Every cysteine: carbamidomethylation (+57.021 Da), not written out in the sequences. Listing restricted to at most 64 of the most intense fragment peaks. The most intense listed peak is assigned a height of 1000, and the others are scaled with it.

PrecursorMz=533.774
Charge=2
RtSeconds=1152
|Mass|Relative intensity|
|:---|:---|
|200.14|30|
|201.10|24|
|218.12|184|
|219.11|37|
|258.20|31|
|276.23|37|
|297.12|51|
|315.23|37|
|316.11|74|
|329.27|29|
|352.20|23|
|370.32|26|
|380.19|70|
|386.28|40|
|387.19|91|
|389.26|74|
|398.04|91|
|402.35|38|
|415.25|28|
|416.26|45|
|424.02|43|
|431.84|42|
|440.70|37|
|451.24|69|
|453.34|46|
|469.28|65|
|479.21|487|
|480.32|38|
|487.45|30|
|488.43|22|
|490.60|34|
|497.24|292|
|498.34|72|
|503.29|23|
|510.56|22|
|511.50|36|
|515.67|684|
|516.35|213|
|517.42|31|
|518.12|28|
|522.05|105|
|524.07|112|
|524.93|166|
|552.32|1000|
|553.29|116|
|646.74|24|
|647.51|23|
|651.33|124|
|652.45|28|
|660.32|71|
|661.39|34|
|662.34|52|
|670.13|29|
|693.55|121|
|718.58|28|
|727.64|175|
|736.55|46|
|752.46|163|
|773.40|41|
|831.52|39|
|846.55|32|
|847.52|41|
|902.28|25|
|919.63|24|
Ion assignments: y2-H2O (258.20); y2 (276.23); b3-H2O (297.12); b3 (315.23); y3 (389.26); b4-H2O (398.04); b4 (416.26); b5-H2O (497.24); parent-H2O²⁺ (524.93); y4 (552.32); y4 13C (553.29); y5 (651.33); y5 13C (652.45); b6-H2O (660.32); y6 (752.46); b7-H2O (773.40)
Putative peptide: EGQTVYIEK
P(correct): 0.99
Intensity explained: 40%
Bond coverage: 5 of 8
Protein's organism: Bacillus subtilis
Observed mass: 1065.533 Da
Termini: one end was not made by the enzyme
Order taken from the database: E1-Q3, E8-K9

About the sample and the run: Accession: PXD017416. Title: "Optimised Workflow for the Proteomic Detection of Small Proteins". The origin of the sample is Bacillus subtilis subsp. subtilis str. 168. enzyme=trypsin. Spectra were acquired by CID fragmentation. Fragment m/z values are accurate only to about 0.5.